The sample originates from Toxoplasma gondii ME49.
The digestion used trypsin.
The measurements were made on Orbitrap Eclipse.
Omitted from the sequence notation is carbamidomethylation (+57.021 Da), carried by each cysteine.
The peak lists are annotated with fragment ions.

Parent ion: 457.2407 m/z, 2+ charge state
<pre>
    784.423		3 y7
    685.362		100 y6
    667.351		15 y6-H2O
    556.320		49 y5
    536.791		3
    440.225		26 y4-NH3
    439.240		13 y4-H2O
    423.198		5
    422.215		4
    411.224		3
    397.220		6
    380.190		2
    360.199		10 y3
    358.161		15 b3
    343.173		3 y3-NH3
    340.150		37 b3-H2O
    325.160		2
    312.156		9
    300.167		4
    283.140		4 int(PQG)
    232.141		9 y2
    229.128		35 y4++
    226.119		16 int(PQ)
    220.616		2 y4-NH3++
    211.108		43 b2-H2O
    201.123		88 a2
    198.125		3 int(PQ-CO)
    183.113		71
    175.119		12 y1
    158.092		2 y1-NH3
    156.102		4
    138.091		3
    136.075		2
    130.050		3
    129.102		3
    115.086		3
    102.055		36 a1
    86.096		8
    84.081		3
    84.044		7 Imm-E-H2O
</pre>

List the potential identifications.
EVEVPQGR (prob. 0.99)